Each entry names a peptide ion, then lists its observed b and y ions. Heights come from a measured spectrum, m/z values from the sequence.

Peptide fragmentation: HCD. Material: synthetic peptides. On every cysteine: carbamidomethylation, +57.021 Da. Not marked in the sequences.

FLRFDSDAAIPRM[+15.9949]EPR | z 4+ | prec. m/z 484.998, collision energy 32
175.119 16 y1
209.134 1 b3 2+
261.160 6 b2
267.806 2 y6 3+
272.172 100 y2
340.182 11 b5 2+
383.698 4 b6 2+
401.205 60 y6 2+
417.261 11 b3
420.212 2 y11 3+
441.211 14 b7 2+
457.747 29 y7 2+
476.730 3 b8 2+
493.266 76 y8 2+
528.785 72 y9 2+
559.611 36 y14 3+
564.329 5 b4
586.298 31 y10 2+
597.305 51 y15 3+
629.814 14 y11 2+
679.356 21 b5
687.328 5 y12 2+
760.862 3 y13 2+
766.388 7 b6
881.415 28 b7
952.452 5 b8
1023.489 7 b9

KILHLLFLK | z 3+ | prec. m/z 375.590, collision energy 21
147.113 40 y1
242.186 4 b2
246.668 27 b4 2+
260.197 19 y2
260.678 3 y4 2+
303.210 14 b5 2+
317.220 23 y5 2+
355.270 4 b3
359.752 20 b6 2+
385.750 45 y6 2+
407.265 63 y3
433.287 31 b7 2+
442.292 54 y7 2+
489.829 15 b8 2+
492.329 60 b4
498.834 100 y8 2+
520.349 90 y4
605.413 11 b5
633.433 48 y5
718.497 8 b6
770.492 15 y6
865.566 15 b7
883.576 3 y7

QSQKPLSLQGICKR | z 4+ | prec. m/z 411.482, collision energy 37
175.119 72 y1
216.098 8 b2
232.126 9 y3 2+
288.668 4 y4 2+
303.214 19 y2
317.179 7 y5 2+
381.208 8 y6 2+
437.750 7 y7 2+
463.245 90 y3
472.251 12 b4
481.266 12 y8 2+
537.808 6 y9 2+
576.329 18 y4
586.334 9 y10 2+
633.350 100 y5
761.409 47 y6
874.493 8 y7
961.525 20 y8
1074.609 6 y9

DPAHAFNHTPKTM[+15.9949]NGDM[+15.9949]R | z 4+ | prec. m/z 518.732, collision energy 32
175.119 13 y1
213.087 28 b2
284.124 15 b3
322.154 78 y2
421.183 14 b4
437.181 20 y3
440.533 6 y11 3+
445.699 32 b8 2+
492.220 12 b5
492.716 10 y8 2+
494.203 25 y4
496.223 22 b9 2+
541.242 100 y9 2+
551.249 16 y14 3+
584.258 5 b16 3+
591.766 39 y10 2+
596.935 37 y15 3+
608.246 15 y5
620.614 25 y16 3+
639.289 12 b6
753.331 33 b7
790.851 5 y13 2+
826.369 7 y14 2+
856.329 17 y7
1081.476 5 y9

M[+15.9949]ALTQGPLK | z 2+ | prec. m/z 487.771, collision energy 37
147.113 41 y1
219.080 43 b2
260.197 9 y2
332.164 27 b3
357.250 43 y3
414.271 97 y4
542.330 18 y5
618.292 3 b6
643.377 100 y6
756.461 59 y7
827.499 29 y8

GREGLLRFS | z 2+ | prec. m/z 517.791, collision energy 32
214.130 20 b2
253.118 12 y2
343.172 13 b3
391.735 100 b7 2+
409.219 12 y3
465.269 19 b8 2+
513.278 29 b5
522.303 18 y4
626.362 27 b6
692.409 39 y6
821.452 70 y7

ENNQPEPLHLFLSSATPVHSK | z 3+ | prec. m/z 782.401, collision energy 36
147.113 3 y1
234.145 23 y2
244.093 34 b2
284.166 4 y5 2+
358.136 19 b3
371.204 83 y3
470.272 6 y4
486.194 9 b4
567.325 100 y5
586.788 1 b10 2+
668.373 23 y6
712.388 13 y13 2+
739.410 15 y7
817.457 14 y15 2+
826.442 21 y8
881.978 1 y16 2+
913.474 46 y9
930.504 14 y17 2+
1026.558 29 y10
1173.626 44 y11
1286.710 26 y12
1423.769 13 y13
1536.853 2 y14
1633.906 3 y15

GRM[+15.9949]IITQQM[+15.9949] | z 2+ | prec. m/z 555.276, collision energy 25
166.053 48 y1
214.130 2 b2
294.112 41 y2
344.694 2 b6 2+
361.165 2 b3
408.723 5 b7 2+
422.170 9 y3
472.753 11 b8 2+
474.249 18 b4
523.218 36 y4
587.333 100 b5
636.302 8 y5
688.381 35 b6
816.440 65 b7
896.422 1 y7
944.498 45 b8

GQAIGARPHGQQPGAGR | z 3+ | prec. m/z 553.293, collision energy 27
186.087 37 b2
229.130 2 y5 2+
257.124 35 b3
370.208 5 b4
444.744 2 b9 2+
457.252 14 y5
502.755 2 y10 2+
537.284 4 b11 2+
580.805 4 y11 2+
585.310 2 y6
601.313 7 b12 2+
616.324 7 y12 2+
644.835 94 y13 2+
654.368 2 b7
678.350 1 b14 2+
701.377 63 y14 2+
713.369 1 y7
736.895 100 y15 2+
742.379 1 b16 2+
770.390 3 y8
888.480 2 b9
1004.502 2 y10

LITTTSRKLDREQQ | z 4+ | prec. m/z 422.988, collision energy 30
147.076 16 y1
227.175 10 b2
420.893 3 y10 3+
454.576 9 y11 3+
488.258 38 y12 3+
525.953 4 y13 3+
536.797 2 y8 2+
560.279 8 y4
580.313 15 y9 2+
630.836 100 y10 2+
681.360 86 y11 2+
731.884 55 y12 2+
788.390 3 y6
916.485 1 y7

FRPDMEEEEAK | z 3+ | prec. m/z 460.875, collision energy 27
147.113 13 y1
218.150 32 y2
258.632 11 b4 2+
304.177 19 b2
324.152 7 b5 2+
347.193 11 y3
388.673 9 b6 2+
453.195 2 b7 2+
476.235 29 y4
516.257 100 b4
539.224 4 y9 2+
605.278 59 y5
617.274 5 y10 2+
647.297 56 b5
734.320 32 y6
776.340 25 b6
865.361 2 y7
905.382 4 b7
980.388 2 y8
1034.425 1 b8

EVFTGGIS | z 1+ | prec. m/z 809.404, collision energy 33
219.134 7 y2
229.118 100 b2
333.177 8 y4
376.187 48 b3
434.225 19 y5
477.234 16 b4
534.256 8 b5
581.293 12 y6
591.277 53 b6
704.361 6 b7

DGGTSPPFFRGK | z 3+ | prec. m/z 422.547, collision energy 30
147.113 2 y1
173.056 20 b2
230.077 7 b3
254.156 2 y4 2+
327.690 2 y5 2+
331.125 2 b4
360.235 2 y3
376.216 34 y6 2+
424.742 100 y7 2+
468.259 10 y8 2+
507.304 17 y4
547.293 2 y10 2+
654.372 24 y5
751.425 80 y6
848.478 18 y7
935.510 3 y8

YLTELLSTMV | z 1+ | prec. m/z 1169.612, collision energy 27
277.155 10 b2
350.174 4 y3
507.245 37 b4
620.329 100 b5
663.375 11 y6
733.413 92 b6
820.445 24 b7
893.465 6 y8
1052.533 18 b9